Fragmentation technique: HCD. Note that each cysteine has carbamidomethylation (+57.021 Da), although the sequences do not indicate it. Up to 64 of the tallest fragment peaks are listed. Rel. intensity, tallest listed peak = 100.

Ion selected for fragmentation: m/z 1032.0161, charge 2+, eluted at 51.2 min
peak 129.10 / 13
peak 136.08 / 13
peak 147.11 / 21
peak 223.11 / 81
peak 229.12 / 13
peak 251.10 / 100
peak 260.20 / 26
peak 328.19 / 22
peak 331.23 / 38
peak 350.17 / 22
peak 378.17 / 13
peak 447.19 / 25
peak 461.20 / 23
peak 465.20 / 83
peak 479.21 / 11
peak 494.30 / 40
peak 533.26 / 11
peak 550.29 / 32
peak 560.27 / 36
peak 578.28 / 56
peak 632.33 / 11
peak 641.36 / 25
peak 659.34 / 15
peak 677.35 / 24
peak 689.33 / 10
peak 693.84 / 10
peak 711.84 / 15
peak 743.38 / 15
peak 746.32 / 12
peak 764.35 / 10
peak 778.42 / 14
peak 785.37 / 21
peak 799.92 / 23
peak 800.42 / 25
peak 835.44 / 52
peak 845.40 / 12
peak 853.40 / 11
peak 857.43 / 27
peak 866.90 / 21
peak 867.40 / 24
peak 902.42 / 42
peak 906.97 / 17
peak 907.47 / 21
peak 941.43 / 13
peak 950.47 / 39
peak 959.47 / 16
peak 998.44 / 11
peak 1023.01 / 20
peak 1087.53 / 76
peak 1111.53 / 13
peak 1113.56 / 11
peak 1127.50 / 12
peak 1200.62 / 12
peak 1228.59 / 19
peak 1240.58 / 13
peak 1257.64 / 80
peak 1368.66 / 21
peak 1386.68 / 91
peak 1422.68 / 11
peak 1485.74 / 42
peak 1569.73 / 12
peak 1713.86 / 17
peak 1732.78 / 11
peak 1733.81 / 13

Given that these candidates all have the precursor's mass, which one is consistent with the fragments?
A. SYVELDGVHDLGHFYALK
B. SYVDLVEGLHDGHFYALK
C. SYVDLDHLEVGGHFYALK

B
Totals of matched b and y ions: 23 for A, 32 for B and 25 for C.

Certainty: 0.99
Explained peaks:
b2: 251.10
y12: 1386.68
b4: 465.20
a2: 223.11
y11: 1257.64
y9: 1087.53
b5: 578.28
y7: 835.44
b16 2+: 902.42
y13: 1485.74
y4: 494.30
y8: 950.47
y3: 331.23
b5-H2O: 560.27
a5: 550.29
y15 2+: 857.43
y2: 260.20
b4-H2O: 447.19
y5: 641.36
y14 2+ isotope: 800.42
b15 2+ isotope: 867.40
b6: 677.35
y14 2+: 799.92
b3: 350.17
internal VDL: 328.19
y12-H2O: 1368.66
y16 2+ isotope: 907.47
b15 2+: 866.90
b14 2+: 785.37
y1: 147.11
precursor-H2O 2+: 1023.01
b11: 1228.59
y16 2+: 906.97
y15: 1713.86
y13 2+: 743.38
b6-H2O: 659.34
b13 2+: 711.84
y6: 778.42
y1-H2O: 129.10
immonium Y: 136.08
internal DL: 229.12
internal YVD: 378.17
y10: 1200.62
b14: 1569.73
b8-H2O: 845.40
b15: 1732.78
b10: 1113.56
y12 2+: 693.84